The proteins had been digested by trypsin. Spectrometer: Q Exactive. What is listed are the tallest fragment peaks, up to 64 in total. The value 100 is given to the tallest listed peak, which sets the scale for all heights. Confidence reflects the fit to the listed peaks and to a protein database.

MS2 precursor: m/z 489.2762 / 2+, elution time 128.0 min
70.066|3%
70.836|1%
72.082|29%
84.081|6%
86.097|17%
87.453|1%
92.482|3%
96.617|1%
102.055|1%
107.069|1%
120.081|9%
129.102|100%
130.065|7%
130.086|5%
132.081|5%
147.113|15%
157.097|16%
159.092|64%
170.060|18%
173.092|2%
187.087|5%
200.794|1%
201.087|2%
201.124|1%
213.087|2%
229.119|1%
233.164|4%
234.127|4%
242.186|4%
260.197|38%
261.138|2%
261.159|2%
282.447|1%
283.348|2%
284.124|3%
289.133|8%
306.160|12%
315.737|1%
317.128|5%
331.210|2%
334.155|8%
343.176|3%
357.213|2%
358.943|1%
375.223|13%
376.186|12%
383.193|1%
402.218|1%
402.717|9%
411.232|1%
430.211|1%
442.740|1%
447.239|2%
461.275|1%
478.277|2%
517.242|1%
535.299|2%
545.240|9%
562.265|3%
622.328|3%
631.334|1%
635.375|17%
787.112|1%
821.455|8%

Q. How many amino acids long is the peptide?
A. Number of residues: 8.

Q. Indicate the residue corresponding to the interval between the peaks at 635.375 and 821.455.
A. Between the peaks lies a gap of 186.080, matching tryptophan (W), for which the residue mass is 186.079.

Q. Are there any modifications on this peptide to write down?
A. None.

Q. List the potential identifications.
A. GVWFLDLK
Match probability: 99%

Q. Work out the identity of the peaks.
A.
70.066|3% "?"
70.836|1% "?"
72.082|29% "imm(V)"
84.081|6% "imm(K-NH3)"
86.097|17% "imm(L/I)"
87.453|1% "?"
92.482|3% "?"
96.617|1% "?"
102.055|1% "?"
107.069|1% "?"
120.081|9% "imm(F)"
129.102|100% "a_2"
130.065|7% "?"
130.086|5% "y_1-NH3"
132.081|5% "?"
147.113|15% "y_1"
157.097|16% "b_2"
159.092|64% "imm(W)"
170.060|18% "?"
173.092|2% "?"
187.087|5% "?"
200.794|1% "?"
201.087|2% "?"
201.124|1% "int(LD-CO)"
213.087|2% "?"
229.119|1% "int(LD)"
233.164|4% "int(FL-CO)"
234.127|4% "?"
242.186|4% "y_2-H2O"
260.197|38% "y_2"
261.138|2% "?"
261.159|2% "int(FL)"
282.447|1% "?"
283.348|2% "?"
284.124|3% "?"
289.133|8% "?"
306.160|12% "int(WF-CO)"
315.737|1% "?"
317.128|5% "?"
331.210|2% "?"
334.155|8% "int(WF)"
343.176|3% "b_3"
357.213|2% "y_3-H2O"
358.943|1% "?"
375.223|13% "y_3"
376.186|12% "int(FLD)"
383.193|1% "?"
402.218|1% "?"
402.717|9% "y_6-NH3²⁺"
411.232|1% "y_6²⁺"
430.211|1% "?"
442.740|1% "?"
447.239|2% "int(WFL)"
461.275|1% "?"
478.277|2% "?"
517.242|1% "?"
535.299|2% "?"
545.240|9% "?"
562.265|3% "int(WFLD)"
622.328|3% "?"
631.334|1% "?"
635.375|17% "y_5"
787.112|1% "?"
821.455|8% "y_6"

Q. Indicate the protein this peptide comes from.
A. Hydroxysteroid dehydrogenase-like protein 2 (LOC127367653, A0A8P4KP60), residues 340 to 347; number of other genes with the same peptide: 6.

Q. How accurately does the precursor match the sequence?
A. The error is -0.4 ppm relative to the theoretical m/z of 489.2764.

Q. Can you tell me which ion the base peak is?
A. The annotation at m/z 129.102 is a_2, which stands for the first 2 residues (GV), charge 1+, minus CO.

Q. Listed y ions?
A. y1, y2, y3, y5 and y6.